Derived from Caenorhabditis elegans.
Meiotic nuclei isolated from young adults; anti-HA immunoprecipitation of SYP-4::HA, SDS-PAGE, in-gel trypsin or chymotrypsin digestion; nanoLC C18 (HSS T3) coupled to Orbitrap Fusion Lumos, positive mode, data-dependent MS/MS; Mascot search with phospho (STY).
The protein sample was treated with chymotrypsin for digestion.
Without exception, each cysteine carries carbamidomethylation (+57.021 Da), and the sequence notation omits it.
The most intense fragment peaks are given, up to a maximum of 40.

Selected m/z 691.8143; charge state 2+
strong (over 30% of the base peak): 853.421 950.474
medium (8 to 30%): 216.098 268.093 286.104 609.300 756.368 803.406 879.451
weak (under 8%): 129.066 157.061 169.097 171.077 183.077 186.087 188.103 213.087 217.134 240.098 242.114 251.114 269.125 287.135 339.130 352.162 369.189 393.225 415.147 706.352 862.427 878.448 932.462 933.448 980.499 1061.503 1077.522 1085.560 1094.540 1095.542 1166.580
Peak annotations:
393.225  y3 +ARF
609.300  y5 +SE
756.368  y6 +F
853.421  y7 +P
950.474  y8 +P
932.462  y8-H2O
933.448  y8-NH3
1061.503  y9-H2O
286.104  b3-H2O
415.147  b4-H2O
Likeliest peptide: DSTEPPFSEARF
Est. probability: 0.90
Modified residues: none | Formula: C61H87N15O22 | Calculated mass: 1381.6150 Da | Precursor mass error: -0.7 ppm | Matched intensity: 54% | Cleavages seen: 5 of 11 | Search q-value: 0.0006 | From protein: Elongation factor 1-alpha (eef-1A.1, P53013) | Protein positions: 156-167 | Protein's organism: Caenorhabditis elegans | Precursor neutral mass: 1381.614 Da | Cleavage: one end was not made by the enzyme | Residues the ladder does not order: D1-E4, S8-E9, A10-F12